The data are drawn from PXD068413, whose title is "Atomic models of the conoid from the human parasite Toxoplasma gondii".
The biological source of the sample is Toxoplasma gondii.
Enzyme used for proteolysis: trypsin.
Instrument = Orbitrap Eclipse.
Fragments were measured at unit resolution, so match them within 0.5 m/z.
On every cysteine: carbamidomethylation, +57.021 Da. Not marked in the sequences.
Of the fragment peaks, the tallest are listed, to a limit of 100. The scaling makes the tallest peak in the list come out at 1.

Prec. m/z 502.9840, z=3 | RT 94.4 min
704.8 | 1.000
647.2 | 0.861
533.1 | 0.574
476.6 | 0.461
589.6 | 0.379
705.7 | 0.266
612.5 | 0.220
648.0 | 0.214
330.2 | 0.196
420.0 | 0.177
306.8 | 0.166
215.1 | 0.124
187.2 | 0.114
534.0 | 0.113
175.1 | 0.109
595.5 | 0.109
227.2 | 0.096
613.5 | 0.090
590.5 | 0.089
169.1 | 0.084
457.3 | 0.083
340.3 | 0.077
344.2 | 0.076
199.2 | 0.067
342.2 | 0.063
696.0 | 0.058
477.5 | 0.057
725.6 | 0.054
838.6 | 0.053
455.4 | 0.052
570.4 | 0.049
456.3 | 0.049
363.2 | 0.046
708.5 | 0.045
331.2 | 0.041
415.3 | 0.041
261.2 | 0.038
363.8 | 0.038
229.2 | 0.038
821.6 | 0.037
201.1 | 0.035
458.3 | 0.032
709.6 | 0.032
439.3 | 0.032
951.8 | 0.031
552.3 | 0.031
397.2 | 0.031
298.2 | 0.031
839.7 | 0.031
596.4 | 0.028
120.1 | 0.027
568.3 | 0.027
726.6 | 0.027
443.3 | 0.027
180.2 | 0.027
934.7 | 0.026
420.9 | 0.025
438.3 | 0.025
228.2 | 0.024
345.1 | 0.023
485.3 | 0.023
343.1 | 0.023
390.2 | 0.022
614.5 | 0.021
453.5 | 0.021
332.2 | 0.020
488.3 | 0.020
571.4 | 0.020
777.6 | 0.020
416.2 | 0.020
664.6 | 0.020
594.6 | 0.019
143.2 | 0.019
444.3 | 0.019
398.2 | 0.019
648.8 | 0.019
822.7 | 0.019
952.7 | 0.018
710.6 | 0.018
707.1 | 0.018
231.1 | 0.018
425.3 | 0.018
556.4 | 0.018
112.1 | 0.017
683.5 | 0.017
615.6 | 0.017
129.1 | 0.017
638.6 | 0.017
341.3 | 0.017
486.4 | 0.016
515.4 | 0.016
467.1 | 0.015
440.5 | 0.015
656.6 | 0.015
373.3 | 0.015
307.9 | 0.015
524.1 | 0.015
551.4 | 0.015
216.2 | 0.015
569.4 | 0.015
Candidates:
  VDDLLLLLPALRR [firm, 99%]
Elemental formula: C69H123N19O18
Calculated monoisotopic mass: 1505.9293 Da
Backbone bonds with an ion: 9 of 12
Protein: Flavodoxin domain-containing protein (TGME49_249320, A0A125YFL0)
Protein positions: 166-178
Measured neutral mass: 1505.930 Da
Stretches of unproven order: P9-R12
Fragment annotation: y12 2+ (704.8) | y11 2+ (647.2) | y9 2+ (533.1) | y8 2+ (476.6) | y10 2+ (589.6) | y5 (612.5) | b3 (330.2) | y7 2+ (420.0) | y5 2+ (306.8) | b2 (215.1) | a2 (187.2) | y1 (175.1) | y5-NH3 (595.5) | y5 iso1 (613.5) | y6 (725.6) | y7 (838.6) | y8 (951.8) | y7 iso1 (839.7) | y5-NH3 iso1 (596.4) | y6 iso1 (726.6) | b4 (443.3) | y8 iso1 (952.7)